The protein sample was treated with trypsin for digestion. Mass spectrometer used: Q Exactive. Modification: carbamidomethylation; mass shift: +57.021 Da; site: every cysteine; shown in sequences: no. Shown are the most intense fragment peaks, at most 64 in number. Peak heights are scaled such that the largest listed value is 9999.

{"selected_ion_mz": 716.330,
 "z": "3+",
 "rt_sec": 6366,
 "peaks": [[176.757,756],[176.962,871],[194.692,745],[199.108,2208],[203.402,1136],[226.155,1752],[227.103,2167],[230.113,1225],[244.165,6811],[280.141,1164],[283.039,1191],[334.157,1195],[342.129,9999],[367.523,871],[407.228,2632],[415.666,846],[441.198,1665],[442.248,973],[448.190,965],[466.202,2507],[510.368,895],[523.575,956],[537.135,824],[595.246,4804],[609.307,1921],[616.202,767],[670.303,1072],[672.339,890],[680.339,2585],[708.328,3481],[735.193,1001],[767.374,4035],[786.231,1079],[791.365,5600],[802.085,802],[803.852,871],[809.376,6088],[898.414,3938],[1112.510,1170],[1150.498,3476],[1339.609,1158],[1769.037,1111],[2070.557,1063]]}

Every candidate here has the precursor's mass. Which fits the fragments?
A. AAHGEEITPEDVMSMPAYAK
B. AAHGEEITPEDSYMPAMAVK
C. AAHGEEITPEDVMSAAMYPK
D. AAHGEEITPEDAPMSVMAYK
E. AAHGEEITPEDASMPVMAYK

AAHGEEITPEDVMSAAMYPK, candidate C.

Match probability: 99%
Marked peaks:
- 342.129: internal PED
- 244.165: y(2)
- 809.376: b(8)
- 791.365: b(8)-H2O
- 595.246: b(6)
- 767.374: y(7)
- 898.414: y(8)
- 708.328: b(7)
- 1150.498: b(11)
- 407.228: y(3)
- 680.339: y(6)
- 466.202: b(5)
- 199.108: internal TP
- 227.103: internal PE
- 609.307: y(5)
- 226.155: y(2)-H2O
- 441.198: y(8)-NH3++
- 230.113: internal SAA
- 1112.510: y(10)
- 280.141: b(3)
- 448.190: b(5)-H2O